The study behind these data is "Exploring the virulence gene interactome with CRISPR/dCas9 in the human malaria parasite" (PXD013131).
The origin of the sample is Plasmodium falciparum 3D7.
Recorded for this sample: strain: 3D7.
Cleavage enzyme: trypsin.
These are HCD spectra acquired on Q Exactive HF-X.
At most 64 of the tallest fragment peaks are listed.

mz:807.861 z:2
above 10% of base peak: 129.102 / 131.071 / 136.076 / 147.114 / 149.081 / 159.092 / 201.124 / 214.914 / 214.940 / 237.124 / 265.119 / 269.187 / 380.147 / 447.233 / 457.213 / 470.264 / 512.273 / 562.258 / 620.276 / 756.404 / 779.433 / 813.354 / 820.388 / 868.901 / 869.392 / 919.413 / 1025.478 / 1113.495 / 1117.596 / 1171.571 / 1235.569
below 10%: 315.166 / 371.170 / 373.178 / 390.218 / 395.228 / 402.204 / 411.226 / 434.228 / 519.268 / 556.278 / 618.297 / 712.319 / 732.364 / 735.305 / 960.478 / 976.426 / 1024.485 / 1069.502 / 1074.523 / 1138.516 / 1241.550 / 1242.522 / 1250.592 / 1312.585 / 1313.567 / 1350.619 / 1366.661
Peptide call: TYDPNGFSLYYM(+15.99)K
Est. probability: 0.99
Also possible: -
Elemental formula: C75H103N15O23S
Calculated mass: 1613.7072 Da
Backbone bonds with an ion: 8 of 12
Neutral mass: 1613.707 Da
Residues whose order the peaks leave open: T1-Y2, G6-F7, S8-L9, Y11-M12
Explained peaks: a2 = 237.124, y1-H2O = 129.102, Y immonium = 136.076, y1 = 147.114, b2 = 265.119, y10 = 1235.569, y6 = 820.388, b3 = 380.147, y3 = 457.213, y4 = 620.276, y8 = 1024.485, y8-CH4SO = 960.478, y11 = 1350.619, y9 = 1138.516, y9-CH4SO = 1074.523, y10 2+ = 618.297, y4-CH4SO = 556.278